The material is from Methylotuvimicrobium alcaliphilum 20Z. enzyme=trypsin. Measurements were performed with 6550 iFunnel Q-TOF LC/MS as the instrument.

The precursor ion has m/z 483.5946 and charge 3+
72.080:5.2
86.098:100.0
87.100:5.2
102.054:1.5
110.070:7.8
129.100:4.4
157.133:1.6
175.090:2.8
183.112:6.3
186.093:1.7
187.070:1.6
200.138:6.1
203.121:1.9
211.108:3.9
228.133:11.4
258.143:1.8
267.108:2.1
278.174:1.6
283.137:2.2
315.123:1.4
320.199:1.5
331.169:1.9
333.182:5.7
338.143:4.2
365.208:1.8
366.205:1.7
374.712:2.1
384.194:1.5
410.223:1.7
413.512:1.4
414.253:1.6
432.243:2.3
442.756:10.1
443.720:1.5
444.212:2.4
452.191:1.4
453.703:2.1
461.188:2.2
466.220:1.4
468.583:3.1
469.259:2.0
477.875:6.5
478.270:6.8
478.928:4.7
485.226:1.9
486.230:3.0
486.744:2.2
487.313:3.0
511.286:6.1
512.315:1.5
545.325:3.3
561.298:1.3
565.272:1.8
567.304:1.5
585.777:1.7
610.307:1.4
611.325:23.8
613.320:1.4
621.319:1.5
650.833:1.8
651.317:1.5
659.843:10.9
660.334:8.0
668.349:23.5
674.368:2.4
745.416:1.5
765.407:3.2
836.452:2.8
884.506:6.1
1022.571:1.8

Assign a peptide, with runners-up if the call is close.
- LNAEHPIEIVGEK (almost certain, 99%)

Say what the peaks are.
imm. V = 72.080, imm. L/I = 86.098, imm. L/I iso1 = 87.100, imm. E = 102.054, imm. H = 110.070, y1-H2O = 129.100, internal-GE = 187.070, a2 = 200.138, b2-NH3 = 211.108, b2 = 228.133, y2-H2O = 258.143, internal-EH = 267.108, b5²⁺ = 283.137, internal-AEH = 338.143, y4 = 432.243, y8²⁺ = 442.756, b8-H2O²⁺ = 443.720, b8-NH3²⁺ = 444.212, y9²⁺ = 511.286, y5 = 545.325, b5 = 565.272, y11²⁺ = 611.325, y12²⁺ = 668.349, y6 = 674.368, y8 = 884.506

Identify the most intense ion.
At m/z 86.098 the ion is imm. L/I, which denotes the immonium ion of leucine or isoleucine.

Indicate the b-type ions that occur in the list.
b2 and b5.

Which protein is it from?
Ketol-acid reductoisomerase (NADP(+)) (ilvC, G4STI0), residues 307 to 319.